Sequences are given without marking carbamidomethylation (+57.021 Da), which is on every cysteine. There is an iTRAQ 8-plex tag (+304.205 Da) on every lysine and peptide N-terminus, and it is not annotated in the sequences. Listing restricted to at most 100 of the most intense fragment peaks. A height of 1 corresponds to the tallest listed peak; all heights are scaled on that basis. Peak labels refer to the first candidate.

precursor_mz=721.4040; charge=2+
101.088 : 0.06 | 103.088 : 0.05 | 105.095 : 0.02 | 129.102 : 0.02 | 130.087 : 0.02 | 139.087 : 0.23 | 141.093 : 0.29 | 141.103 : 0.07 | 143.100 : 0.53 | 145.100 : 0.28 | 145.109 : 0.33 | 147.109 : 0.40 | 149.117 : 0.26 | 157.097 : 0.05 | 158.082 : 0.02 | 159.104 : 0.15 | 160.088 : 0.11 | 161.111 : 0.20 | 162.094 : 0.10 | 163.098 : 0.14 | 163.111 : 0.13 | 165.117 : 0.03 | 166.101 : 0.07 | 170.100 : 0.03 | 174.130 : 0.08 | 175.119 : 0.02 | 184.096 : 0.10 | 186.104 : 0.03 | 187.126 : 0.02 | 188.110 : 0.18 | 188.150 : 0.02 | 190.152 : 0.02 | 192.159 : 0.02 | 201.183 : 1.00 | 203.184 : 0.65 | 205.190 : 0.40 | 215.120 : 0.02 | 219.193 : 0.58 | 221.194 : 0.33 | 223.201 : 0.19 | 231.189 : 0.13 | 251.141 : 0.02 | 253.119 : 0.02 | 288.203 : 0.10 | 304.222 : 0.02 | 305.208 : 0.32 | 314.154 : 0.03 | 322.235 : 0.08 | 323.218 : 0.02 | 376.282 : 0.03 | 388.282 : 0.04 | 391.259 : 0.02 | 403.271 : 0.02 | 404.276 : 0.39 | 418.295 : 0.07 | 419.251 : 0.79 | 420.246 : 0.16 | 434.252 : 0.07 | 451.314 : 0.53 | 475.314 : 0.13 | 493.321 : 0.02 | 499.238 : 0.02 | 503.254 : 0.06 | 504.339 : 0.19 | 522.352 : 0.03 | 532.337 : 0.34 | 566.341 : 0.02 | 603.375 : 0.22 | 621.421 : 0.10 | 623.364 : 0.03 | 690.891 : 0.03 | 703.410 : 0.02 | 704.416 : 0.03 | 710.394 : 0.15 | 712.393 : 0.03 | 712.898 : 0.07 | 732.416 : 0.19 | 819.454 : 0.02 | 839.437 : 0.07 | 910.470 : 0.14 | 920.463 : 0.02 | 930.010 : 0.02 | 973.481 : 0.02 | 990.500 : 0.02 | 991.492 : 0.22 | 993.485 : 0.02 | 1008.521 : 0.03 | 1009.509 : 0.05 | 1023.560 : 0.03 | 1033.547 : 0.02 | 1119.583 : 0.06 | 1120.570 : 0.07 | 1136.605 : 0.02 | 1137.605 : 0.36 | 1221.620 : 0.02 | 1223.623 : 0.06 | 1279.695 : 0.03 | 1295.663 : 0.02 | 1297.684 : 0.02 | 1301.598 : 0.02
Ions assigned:
451.314  y1
566.341  y2
623.364  y3
710.394  y4
839.437  y5
910.470  y6
1023.560  y7
419.251  b1
532.337  b2
603.375  b3
732.416  b4
819.454  b5
991.492  b7
973.481  b7-H2O
391.259  a1
504.339  a2
704.416  a4
712.393  precursor-H2O 2+
712.898  precursor-NH3 2+
Shortlist:
  NLAQ[Deamidated]SGDK | very strong
Chemical formula: C47[13C]14H104N16[15N]2O21; Monoisotopic mass: 1440.8034 Da; Cleavages seen: 7 of 7; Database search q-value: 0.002; Observed mass: 1440.793 Da

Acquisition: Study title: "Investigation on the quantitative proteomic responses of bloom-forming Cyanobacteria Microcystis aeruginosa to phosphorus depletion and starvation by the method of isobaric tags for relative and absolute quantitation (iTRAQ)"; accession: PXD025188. The sample derives from Microcystis aeruginosa. Proteolysis was carried out with trypsin. Data were collected with HCD fragmentation on Q Exactive HF.